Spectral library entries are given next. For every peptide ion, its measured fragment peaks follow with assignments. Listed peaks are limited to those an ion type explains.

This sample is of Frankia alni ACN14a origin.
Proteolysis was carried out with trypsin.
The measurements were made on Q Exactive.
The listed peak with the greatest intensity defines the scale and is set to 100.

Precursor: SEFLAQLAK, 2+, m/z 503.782
790.482(39) <y7>
643.414(34) <y6>
530.330(50) <y5>
459.293(7) <y4>
442.267(7) <y4-17>
441.286(3) <y4-18>
426.273(4) <LAQL internal>
384.226(5) <AQLA internal>
364.150(14) <b3>
346.141(2) <b3-18>
332.198(4) <FLA internal>
331.235(17) <y3>
313.187(23) <LAQ internal>
261.160(11) <FL internal>
242.151(4) <QL internal>
233.165(19) <FL-28 internal>
218.150(13) <y2>
217.082(85) <b2>
200.139(2) <y2-18>
200.103(10) <AQ internal>
199.071(3) <b2-18>
189.087(100) <a2>
185.129(7) <LA internal>
157.134(13) <LA-28 internal>
147.113(14) <y1>
130.087(4) <y1-17>
129.102(11) <y1-18>
120.081(60) <Imm-F>
102.055(4) <Imm-E>
101.072(5) <Imm-Q>
86.097(27) <Imm-L/I>
84.081(3) <Imm-K-17>
84.045(2) <Imm-E-18>
Confidence in the match: 0.99

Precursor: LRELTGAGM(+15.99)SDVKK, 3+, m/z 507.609
908.453(17) <y9>
844.461(13) <y9-64>
798.448(67) <b8>
780.393(47) <y7>
741.432(38) <b7>
723.383(15) <y6>
716.394(38) <y7-64>
713.432(28) <a7>
670.389(100) <b6>
659.377(14) <y6-64>
613.375(17) <b5>
576.336(68) <y5>
512.321(32) <b4>
501.608(15) <precursor-18^3>
489.306(11) <y4>
486.276(18) <precursor-64^3>
484.322(10) <a4>
426.221(14) <y8^2>
399.729(11) <b8^2>
399.237(13) <b3>
390.698(32) <y7^2>
374.276(26) <y3>
362.192(12) <y6^2>
358.700(26) <y7-64^2>
335.699(9) <b6^2>
330.190(12) <y6-64^2>
307.188(11) <b5^2>
279.667(14) <y5-18^2>
275.208(26) <y2>
253.166(9) <b2-17>
228.171(13) <VK internal>
147.113(41) <y1>
130.087(26) <y1-17>
129.103(92) <y1-18>
129.066(22) <GA internal>
Confidence in the match: 0.99

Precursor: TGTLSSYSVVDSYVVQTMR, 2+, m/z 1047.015
1720.826(37) <y15>
1633.792(39) <y14>
1546.760(38) <y13>
1383.695(83) <y12>
1296.661(41) <y11>
1197.593(100) <y10>
1098.525(69) <y9>
983.497(60) <y8>
896.462(15) <y7>
733.407(18) <y6>
692.323(12) <b7-18>
634.333(26) <y5>
535.266(26) <y4>
442.232(12) <b5-18>
407.206(15) <y3>
355.199(18) <b4-18>
327.202(11) <VVQ internal>
260.124(35) <b3>
242.113(35) <b3-18>
201.123(11) <LS internal>
175.119(33) <y1>
Confidence in the match: 0.99

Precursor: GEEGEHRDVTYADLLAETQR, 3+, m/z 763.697
1572.699(4) <b14>
1459.608(14) <b13>
1344.590(4) <b12>
1280.650(8) <y11>
1273.548(6) <b11>
1179.602(13) <y10>
1110.482(6) <b10>
1092.473(9) <b10-18>
1052.009(8) <y18^2>
1016.538(30) <y9>
1009.436(9) <b9>
987.489(13) <y17^2>
981.437(2) <a9>
945.500(45) <y8>
910.366(6) <b8>
894.457(11) <y15^2>
843.398(7) <b15^2>
830.473(32) <y7>
825.923(4) <y14^2>
786.851(23) <b14^2>
777.844(5) <b14-18^2>
730.308(100) <b13^2>
721.305(10) <b13-18^2>
717.390(71) <y6>
700.367(2) <y6-17>
672.795(17) <b12^2>
663.788(4) <b12-18^2>
639.238(3) <b6>
637.276(23) <b11^2>
628.271(17) <b11-18^2>
604.305(93) <y5>
555.744(23) <b10^2>
546.739(27) <b10-18^2>
533.268(24) <y4>
515.257(3) <y4-18>
505.221(14) <b9^2>
455.687(20) <b8^2>
451.182(4) <TYAD internal>
404.225(17) <y3>
387.200(3) <y3-17>
350.135(5) <YAD internal>
316.114(4) <b3>
303.177(3) <y2>
265.118(3) <TY internal>
237.124(4) <TY-28 internal>
229.118(3) <DL internal>
201.124(3) <VT internal>
187.071(16) <b2>
175.119(9) <y1>
159.077(11) <a2>
Confidence in the match: 0.99

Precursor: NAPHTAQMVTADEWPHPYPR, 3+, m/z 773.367
1552.686(5) <b14>
1467.704(7) <y12>
1368.634(24) <y11>
1367.613(15) <b13 13C>
1366.610(14) <b13>
1349.585(6) <b13-17>
1267.576(13) <y10>
1237.561(7) <b12>
1196.543(15) <y9>
1081.531(11) <y8>
1033.484(3) <b10-18>
952.475(20) <y7>
950.451(23) <b9>
949.945(7) <y16^2>
899.423(3) <y15^2>
851.386(16) <b8>
833.376(3) <b8-18>
766.400(100) <y6>
720.340(11) <b7>
684.815(7) <y11^2>
679.325(7) <y17^3>
669.347(18) <y5>
666.301(7) <PHTAQM internal>
592.285(3) <b6>
535.264(6) <PHTAQ internal>
532.289(90) <y4>
526.258(3) <b10^2>
383.703(24) <y6^2>
336.168(3) <PHT internal>
335.179(18) <y5^2>
288.119(8) <TAD internal>
283.141(7) <b3>
272.172(16) <y2>
245.076(3) <DE internal>
235.119(61) <PH internal>
207.124(15) <PH-28 internal>
186.087(7) <b2>
175.119(13) <y1>
173.093(6) <TA internal>
159.092(43) <Imm-W>
Confidence in the match: 0.99